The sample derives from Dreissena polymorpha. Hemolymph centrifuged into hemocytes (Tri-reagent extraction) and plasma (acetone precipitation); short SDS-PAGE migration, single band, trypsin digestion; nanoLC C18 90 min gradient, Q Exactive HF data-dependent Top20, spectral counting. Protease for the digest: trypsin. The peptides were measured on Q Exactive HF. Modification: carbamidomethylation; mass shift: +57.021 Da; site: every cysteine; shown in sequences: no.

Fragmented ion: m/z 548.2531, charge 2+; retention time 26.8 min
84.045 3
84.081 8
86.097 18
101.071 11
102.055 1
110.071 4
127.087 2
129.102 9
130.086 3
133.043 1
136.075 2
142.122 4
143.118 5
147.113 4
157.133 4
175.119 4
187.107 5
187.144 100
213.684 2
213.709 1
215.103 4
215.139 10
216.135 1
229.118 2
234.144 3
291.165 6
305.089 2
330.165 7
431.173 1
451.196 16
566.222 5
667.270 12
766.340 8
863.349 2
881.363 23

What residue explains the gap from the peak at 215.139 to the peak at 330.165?
The separation is 115.026, consistent with aspartate (D) at residue mass 115.027.

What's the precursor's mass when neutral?
1094.492 Da = 2 × (m/z − 1.00728).

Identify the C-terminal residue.
Lysine, written K.

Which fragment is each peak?
| m/z | ion |
|---|---|
| 147.11 | y1 +K |
| 234.14 | y2 +S |
| 291.17 | y3 +G |
| 451.20 | y4 +C |
| 566.22 | y5 +D |
| 667.27 | y6 +T |
| 766.34 | y7 +V |
| 881.36 | y8 +D |
| 215.14 | b2 +TI |
| 330.17 | b3 +D |
| 129.10 | y1-H2O |
| 130.09 | y1-NH3 |
| 216.14 | y2-H2O |
| 863.35 | y8-H2O |
| 187.14 | a2 |
| 187.11 | DV-CO internal |
| 215.10 | DV internal |
| 229.12 | ID internal |
| 305.09 | CGS internal |
| 431.17 | DVTD internal |
| 84.08 | Imm-K-NH3 |
| 86.10 | Imm-L/I |
| 133.04 | Imm-C(cam) |

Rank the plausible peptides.
TIDVTDCGSK, 0.99

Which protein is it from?
Ferric-chelate reductase 1 (DPMN_083822, A0A9D3Y9H5), residues 195 to 204.